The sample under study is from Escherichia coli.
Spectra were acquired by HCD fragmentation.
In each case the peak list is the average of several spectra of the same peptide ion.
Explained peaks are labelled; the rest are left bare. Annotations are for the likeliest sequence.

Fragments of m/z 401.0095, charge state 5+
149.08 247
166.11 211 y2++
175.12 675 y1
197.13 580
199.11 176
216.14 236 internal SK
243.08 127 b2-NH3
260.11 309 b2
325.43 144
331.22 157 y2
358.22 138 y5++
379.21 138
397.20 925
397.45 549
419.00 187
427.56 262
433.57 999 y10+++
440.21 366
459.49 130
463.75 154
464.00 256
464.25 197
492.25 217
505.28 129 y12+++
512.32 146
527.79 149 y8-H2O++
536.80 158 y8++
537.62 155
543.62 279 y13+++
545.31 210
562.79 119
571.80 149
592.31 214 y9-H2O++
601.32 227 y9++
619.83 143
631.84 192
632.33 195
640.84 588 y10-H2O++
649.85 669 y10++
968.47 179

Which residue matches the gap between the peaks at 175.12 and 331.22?
Gap of 156.10 observed, consistent with residue mass 156.10 for arginine (R).

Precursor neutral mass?
That works out to 2000.011 Da: (m/z − 1.00728) × 5.

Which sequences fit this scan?
MQIDSKPEELDRLDRR
Estimated confidence: 99%